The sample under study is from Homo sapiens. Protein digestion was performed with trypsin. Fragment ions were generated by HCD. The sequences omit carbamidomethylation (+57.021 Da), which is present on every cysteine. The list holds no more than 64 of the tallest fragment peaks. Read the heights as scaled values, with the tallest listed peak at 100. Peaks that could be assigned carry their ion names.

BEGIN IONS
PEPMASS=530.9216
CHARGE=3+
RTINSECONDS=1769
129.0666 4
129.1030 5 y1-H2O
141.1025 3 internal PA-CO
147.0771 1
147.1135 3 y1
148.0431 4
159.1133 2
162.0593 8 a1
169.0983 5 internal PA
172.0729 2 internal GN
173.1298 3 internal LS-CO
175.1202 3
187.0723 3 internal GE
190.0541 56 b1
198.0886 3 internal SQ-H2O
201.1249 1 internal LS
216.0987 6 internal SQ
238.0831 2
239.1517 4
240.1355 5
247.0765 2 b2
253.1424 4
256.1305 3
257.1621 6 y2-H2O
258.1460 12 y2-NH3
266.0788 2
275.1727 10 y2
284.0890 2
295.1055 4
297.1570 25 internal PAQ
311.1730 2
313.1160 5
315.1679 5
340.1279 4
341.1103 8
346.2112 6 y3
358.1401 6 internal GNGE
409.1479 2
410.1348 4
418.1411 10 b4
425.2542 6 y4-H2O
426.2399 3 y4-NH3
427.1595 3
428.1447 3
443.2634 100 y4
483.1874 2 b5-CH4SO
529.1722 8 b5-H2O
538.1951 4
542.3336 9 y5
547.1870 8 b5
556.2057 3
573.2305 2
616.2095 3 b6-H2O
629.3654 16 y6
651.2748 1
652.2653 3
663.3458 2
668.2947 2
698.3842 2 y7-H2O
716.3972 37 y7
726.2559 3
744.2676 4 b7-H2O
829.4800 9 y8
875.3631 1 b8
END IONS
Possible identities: {"[Acetyl]-M[Oxidation]GNGESQLSSVPAQK": "99%"}
Calculated mass: 1589.7355 Da; Mass error: +4.7 ppm; Protein match: 2'-5'-oligoadenylate synthase 2 (OAS2, P29728); Protein positions: 1-15; Protein's organism: Homo sapiens; Precursor neutral mass: 1589.743 Da